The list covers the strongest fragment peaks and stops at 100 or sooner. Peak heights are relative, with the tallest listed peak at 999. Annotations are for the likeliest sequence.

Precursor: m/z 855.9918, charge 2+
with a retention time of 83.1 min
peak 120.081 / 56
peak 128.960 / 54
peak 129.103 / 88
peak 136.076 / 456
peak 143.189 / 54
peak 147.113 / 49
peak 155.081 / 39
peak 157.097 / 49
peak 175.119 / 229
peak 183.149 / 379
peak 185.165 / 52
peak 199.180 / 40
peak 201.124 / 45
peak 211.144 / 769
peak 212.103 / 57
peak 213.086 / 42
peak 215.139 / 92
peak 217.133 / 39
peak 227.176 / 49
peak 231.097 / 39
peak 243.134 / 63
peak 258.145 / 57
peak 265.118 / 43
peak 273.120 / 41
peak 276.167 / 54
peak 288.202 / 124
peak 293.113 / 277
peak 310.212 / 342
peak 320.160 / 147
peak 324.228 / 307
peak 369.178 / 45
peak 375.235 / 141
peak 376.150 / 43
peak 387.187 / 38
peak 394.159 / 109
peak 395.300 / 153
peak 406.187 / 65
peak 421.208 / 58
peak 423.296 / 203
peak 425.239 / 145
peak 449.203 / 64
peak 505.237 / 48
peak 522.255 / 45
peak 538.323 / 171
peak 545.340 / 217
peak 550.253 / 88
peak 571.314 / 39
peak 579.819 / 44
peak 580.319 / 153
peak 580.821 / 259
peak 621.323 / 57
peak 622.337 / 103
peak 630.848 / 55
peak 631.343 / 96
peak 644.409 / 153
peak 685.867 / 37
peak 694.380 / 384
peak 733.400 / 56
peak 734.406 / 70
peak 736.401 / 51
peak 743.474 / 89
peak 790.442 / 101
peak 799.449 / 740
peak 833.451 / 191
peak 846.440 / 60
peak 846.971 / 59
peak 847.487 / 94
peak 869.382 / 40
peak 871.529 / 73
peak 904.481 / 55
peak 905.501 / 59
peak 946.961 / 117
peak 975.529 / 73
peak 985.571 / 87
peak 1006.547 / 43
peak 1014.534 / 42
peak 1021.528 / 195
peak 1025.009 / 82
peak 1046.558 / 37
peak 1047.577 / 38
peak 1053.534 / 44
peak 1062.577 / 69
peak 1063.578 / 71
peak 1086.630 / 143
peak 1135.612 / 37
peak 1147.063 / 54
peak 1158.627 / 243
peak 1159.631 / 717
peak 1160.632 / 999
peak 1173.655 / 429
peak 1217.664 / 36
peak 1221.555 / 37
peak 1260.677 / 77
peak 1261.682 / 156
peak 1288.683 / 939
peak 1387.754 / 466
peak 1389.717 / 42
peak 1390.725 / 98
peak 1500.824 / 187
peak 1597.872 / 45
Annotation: y1 +R at 175.12, y2 +T at 276.17, y3 +V at 375.24, y5 +GI at 545.34, y6 +V at 644.41, y7 +V at 743.47, y8 +Q at 871.53, y9 +N at 985.57, y10 +T at 1086.63, y11 +S at 1173.66, y12 +N[Deamidated] at 1288.68, y13 +V at 1387.75, y13++ at 694.38, y14 +I at 1500.82, y15++ +P at 799.45, b2 +IP at 211.14, b3 +I at 324.23, b4 +V at 423.30, b5 +N[Deamidated] at 538.32, y13-NH3++ at 685.87, y15-H2O++ at 790.44, a2 at 183.15, a4 at 395.30, int VG-CO at 129.10, int VG at 157.10, int VT at 201.12, int PIV at 310.21, int PIVN[Deamidated] at 425.24
Proposed peptide: IPIVN[Deamidated]STNQVVGIVTR
How sure: near certain, 99%
Mods: deamidation on N5; Elemental formula: C75H131N21O24; Theoretical neutral mass: 1709.9676 Da; Matched intensity: 49%; Cleavages seen: 14 of 15; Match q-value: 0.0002; Residues the ladder does not order: G12-I13

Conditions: Sample source (organism): Marchantia polymorpha. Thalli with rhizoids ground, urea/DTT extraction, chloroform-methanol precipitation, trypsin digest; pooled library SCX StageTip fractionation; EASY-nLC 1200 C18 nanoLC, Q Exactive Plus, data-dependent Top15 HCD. Proteins were cut into peptides with trypsin. MS/MS on Q Exactive Plus, fragmentation by HCD.